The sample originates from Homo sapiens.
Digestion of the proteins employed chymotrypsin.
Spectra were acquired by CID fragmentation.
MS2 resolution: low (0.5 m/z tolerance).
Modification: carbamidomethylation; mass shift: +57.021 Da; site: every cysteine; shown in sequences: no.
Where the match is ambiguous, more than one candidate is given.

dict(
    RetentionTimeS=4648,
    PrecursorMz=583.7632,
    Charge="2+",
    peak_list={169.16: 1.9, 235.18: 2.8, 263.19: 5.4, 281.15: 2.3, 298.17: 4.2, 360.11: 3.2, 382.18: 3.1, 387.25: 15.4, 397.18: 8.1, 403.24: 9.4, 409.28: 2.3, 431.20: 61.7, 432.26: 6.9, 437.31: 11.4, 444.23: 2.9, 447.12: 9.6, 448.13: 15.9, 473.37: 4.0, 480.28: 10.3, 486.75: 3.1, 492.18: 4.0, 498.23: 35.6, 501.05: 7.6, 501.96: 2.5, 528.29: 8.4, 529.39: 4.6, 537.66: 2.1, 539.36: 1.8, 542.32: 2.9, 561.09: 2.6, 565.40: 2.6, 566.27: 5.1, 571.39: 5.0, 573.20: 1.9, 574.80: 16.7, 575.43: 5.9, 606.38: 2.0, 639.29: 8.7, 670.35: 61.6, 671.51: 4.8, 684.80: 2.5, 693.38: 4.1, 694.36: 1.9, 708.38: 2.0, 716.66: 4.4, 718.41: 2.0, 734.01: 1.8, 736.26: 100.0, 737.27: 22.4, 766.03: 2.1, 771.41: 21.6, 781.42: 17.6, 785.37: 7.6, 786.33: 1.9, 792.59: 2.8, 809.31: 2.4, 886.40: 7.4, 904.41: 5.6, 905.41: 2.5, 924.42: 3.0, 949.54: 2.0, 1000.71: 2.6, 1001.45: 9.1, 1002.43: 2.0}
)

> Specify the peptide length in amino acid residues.
The peptide has 10 residues.

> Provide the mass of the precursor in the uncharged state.
1165.512 Da [(m/z − 1.00728) × 2].

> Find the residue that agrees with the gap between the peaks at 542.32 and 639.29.
Delta = 96.97; match: proline (P) (residue mass 97.05).

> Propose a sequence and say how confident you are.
{"YVPAPPCTDF": "99%"}

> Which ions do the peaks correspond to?
- y6, 736.26
- b4, 431.20
- y6 iso1, 737.27
- prec-H2O²⁺, 574.80
- a4, 403.24
- b9, 1001.45
- y5, 639.29
- b5, 528.29
- b7, 785.37
- b4 iso1, 432.26
- y8, 904.41
- b2, 263.19
- b3, 360.11
- y3, 382.18
- y4, 542.32
- a2, 235.18
- y8 iso1, 905.41
- y2, 281.15
- b9 iso1, 1002.43
- b7 iso1, 786.33

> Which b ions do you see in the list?
b2, b3, b4, b5, b7 and b9.

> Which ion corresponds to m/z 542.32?
Assignment for m/z 542.32: y4, i.e. the last 4 residues (CTDF), charge 1+.

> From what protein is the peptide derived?
N-acetylmuramoyl-L-alanine amidase (PGLYRP2, Q96PD5), residues 413 to 422.